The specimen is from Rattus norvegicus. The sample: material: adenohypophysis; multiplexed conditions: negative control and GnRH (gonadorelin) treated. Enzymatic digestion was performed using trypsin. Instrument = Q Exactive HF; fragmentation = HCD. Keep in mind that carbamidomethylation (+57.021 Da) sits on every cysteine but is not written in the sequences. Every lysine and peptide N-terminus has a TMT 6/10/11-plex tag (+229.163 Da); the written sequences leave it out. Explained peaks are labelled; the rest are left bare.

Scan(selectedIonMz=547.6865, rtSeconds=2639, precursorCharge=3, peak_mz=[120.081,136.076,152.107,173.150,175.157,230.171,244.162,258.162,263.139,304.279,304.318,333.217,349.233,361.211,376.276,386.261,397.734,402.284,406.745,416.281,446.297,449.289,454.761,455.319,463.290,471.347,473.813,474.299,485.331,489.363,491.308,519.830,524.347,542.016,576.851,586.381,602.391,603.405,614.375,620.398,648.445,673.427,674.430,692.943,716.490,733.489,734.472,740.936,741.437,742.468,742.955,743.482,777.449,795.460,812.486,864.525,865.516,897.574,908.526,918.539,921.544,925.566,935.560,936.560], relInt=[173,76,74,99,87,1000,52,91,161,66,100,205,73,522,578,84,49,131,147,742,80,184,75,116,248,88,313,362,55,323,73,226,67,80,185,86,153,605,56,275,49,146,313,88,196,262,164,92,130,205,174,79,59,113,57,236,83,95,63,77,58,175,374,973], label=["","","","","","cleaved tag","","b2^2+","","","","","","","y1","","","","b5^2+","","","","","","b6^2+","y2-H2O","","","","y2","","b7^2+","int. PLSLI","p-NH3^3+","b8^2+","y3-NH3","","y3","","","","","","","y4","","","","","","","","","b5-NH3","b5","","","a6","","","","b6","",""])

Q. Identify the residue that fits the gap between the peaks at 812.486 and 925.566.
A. The residue matching the gap of 113.080 is leucine or isoleucine (L/I), residue mass 113.084.

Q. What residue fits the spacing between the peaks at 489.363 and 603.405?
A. The spacing of 114.042 matches asparagine (N), whose residue mass is 114.043.

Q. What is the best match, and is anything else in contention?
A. REPLSLINLK
How sure: secure